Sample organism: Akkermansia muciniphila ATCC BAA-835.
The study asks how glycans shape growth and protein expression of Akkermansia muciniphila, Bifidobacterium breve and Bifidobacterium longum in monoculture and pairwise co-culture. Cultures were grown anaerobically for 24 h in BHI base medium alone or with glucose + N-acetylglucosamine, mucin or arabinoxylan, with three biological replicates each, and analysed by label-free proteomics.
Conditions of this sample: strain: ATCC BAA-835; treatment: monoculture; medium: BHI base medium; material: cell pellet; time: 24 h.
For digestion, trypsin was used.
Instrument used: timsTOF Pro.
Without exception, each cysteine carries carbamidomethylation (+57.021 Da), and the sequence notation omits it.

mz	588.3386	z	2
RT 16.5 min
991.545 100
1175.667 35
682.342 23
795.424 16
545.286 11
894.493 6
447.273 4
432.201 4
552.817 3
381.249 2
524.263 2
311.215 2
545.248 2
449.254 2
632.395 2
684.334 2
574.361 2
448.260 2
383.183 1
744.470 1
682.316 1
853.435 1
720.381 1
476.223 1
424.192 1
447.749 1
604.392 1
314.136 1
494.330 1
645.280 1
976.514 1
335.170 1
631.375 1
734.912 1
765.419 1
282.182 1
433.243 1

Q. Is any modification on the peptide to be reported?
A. No, there is none to report.

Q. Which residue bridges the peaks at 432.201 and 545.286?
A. The gap comes to 113.085. The residue that fits is leucine or isoleucine (L/I), residue mass 113.084.

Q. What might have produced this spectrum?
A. ALPVIHICPR
Probability: 99%

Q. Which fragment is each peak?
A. b3 at 282.182; b4 at 381.249; y3 at 432.201; y7^2+ at 447.749; b5 at 494.330; IHIC internal at 524.263; y4 at 545.286; y9^2+ at 552.817; y5 at 682.342; PVIHIC internal at 720.381; b7 at 744.470; y6 at 795.424; y7 at 894.493; y8 at 991.545; prec at 1175.667